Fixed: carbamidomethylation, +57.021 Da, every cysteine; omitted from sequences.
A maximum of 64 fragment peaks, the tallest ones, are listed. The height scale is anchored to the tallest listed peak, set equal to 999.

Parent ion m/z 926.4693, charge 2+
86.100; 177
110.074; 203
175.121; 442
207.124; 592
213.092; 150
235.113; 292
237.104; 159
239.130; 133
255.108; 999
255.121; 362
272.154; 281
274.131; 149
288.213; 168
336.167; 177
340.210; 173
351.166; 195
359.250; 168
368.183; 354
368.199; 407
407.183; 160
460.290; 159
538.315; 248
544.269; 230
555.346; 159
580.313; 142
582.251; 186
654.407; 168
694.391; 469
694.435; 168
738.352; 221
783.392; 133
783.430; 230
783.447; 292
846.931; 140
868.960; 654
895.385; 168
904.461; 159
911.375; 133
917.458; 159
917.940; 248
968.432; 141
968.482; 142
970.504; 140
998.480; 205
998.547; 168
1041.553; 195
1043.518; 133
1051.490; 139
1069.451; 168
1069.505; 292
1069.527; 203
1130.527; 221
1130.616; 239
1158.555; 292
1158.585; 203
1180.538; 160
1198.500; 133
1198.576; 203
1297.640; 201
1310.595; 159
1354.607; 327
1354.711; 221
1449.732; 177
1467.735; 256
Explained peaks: 175.121 y1, 460.290 y4, 694.391 y6, 968.482 y9, 1069.527 y10, 1198.576 y11, 1297.640 y12, 1467.735 y14, 868.960 y16++, 783.430 b7, 1158.555 b11, 580.313 y5-NH3, 1051.490 y10-H2O, 1180.538 y11-H2O, 1449.732 y14-H2O, 255.108 b2-NH3, 368.199 b3-NH3, 738.352 b14-H2O++, 917.458 prec-H2O++, 336.167 PHT internal, 110.074 immonium H
Sequences that fit:
1) DRIIGVETGGCPHTAIR	almost certain, 99%
Modifications: only the fixed ones
Formula: C77H130N26O25S
Monoisotopic mass: 1850.9421 Da
Precursor error: -9.8 ppm
Intensity explained: 40%
Protein: Urease accessory protein UreG (ureG, Q9ZMZ7)
Protein positions: 56-72
Measured neutral mass: 1850.924 Da
Order not fixed by the main ion series: R2-I3, I4-G5, G9-C11, P12-H13, T14-I16

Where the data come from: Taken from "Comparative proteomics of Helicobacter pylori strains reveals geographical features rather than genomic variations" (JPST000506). Sample details: organism: Helicobacter pylori. The protease here was trypsin.